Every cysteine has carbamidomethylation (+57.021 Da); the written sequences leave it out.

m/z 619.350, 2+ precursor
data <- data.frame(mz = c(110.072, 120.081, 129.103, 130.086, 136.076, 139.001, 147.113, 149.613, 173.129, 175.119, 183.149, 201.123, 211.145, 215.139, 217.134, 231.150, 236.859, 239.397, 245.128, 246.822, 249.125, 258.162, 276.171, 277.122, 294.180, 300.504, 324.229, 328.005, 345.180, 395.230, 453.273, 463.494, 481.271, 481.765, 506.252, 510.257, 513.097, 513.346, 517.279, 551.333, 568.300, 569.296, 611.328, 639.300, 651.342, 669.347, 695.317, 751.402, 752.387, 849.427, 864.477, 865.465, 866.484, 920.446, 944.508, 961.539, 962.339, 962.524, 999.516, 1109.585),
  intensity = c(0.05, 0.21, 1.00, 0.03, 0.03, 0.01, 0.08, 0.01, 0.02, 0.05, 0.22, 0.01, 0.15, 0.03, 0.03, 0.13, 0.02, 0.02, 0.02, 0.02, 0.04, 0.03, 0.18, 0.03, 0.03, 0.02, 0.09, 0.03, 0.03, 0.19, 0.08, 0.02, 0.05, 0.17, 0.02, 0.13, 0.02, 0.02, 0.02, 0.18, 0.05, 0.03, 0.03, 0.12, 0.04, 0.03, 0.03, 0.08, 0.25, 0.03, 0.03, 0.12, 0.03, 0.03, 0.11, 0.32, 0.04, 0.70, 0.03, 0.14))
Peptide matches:
#1 KFPLLEN[Deamidated]TFK | 99%
Elemental formula: C60H92N12O16
Explained intensity: 73%
Protein match: E3 ubiquitin-protein ligase E3D (UBE3D, Q7Z6J8)
Measured neutral mass: 1236.685 Da
Peak assignments:
120.081,imm. F
129.103,y_1-H2O
130.086,y_1-NH3
147.113,y_1
183.149,internal PL-CO
211.145,internal PL
217.134,internal FP-CO
245.128,internal FP
249.125,internal TF
258.162,b_2-H2O
276.171,b_2
294.180,y_2
324.229,internal PLL
395.230,y_3
453.273,internal PLLE
481.765,y_8++
510.257,y_4
568.300,internal PLLEN[Deamidated]
639.300,y_5
669.347,internal PLLEN[Deamidated]T
752.387,y_6
865.465,y_7
944.508,b_8
962.524,y_8
1109.585,y_9

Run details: This sample is of Homo sapiens origin. The proteins had been digested by trypsin. Ion dissociation was performed by HCD.